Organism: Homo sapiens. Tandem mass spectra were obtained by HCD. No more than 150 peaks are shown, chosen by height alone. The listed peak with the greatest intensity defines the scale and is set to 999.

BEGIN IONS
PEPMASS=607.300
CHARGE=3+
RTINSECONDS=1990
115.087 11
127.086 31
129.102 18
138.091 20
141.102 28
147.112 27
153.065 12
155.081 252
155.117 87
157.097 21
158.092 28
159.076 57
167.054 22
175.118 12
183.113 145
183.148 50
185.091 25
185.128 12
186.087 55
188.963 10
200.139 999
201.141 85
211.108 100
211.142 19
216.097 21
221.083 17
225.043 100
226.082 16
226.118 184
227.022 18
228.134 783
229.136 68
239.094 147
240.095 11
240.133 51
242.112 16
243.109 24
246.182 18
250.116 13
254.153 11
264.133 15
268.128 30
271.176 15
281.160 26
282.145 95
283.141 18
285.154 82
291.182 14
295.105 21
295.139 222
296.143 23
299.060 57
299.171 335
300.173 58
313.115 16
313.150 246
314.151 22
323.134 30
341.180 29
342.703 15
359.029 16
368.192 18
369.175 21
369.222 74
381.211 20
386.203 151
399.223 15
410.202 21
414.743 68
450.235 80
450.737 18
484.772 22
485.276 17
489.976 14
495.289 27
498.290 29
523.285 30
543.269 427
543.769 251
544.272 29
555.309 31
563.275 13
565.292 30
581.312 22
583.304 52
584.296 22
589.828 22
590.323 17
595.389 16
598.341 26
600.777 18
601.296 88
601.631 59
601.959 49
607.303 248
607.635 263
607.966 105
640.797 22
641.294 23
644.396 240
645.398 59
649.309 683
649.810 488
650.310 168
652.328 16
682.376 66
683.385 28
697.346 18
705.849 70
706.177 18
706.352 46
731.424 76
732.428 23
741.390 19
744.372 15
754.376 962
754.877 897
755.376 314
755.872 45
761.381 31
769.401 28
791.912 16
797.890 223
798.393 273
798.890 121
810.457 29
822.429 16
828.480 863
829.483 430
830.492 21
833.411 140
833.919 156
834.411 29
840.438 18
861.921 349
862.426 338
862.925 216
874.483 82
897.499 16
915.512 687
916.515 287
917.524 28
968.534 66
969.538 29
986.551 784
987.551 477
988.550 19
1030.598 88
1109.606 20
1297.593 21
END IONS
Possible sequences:
1. PGASPLPDGESEASRPPR (99%)
Chemical formula: C76H122N24O28
Calculated mass: 1818.8860 Da
Explained intensity: 48%
Protein: Brevican core protein (BCAN, Q96GW7)
Protein positions: 517-534
Species: Homo sapiens
Stretches of unproven order: G9-E10, S11-R15
Peak assignments: a2+ (127.086), b2+ (155.081), y1-NH3+ (158.092), y1+ (175.118), int GAS (216.097), b3+ (226.118), a4+ (285.154), b4-H2O+ (295.139), b4-H2O+ 13C (296.143), b4+ (313.150), b4+ 13C (314.151), y3+ (369.222), b5+ (410.202), y8++ (450.235), y8++ 13C (450.737), a6+ (495.289), b6+ (523.285), y10++ (543.269), y10++ 13C (543.769), y10++ 13C2 (544.272), y11++ (600.777), precursor-H2O+++ (601.296), precursor-H2O+++ 13C (601.631), precursor+++ (607.303), precursor+++ 13C (607.635), precursor+++ 13C2 (607.966), y12-NH3++ (640.797), y12-NH3++ 13C (641.294), y12++ (649.309), y12++ 13C (649.810), y12++ 13C2 (650.310), y13++ (705.849), y13++ 13C (706.352), y14++ (754.376), y14++ 13C (754.877), y14++ 13C2 (755.376), y14++ 13C3 (755.872), y15++ (797.890), y15++ 13C (798.393), y15++ 13C2 (798.890), y16++ (833.411), y16++ 13C (833.919), y17++ (861.921), y17++ 13C (862.426), y17++ 13C2 (862.925)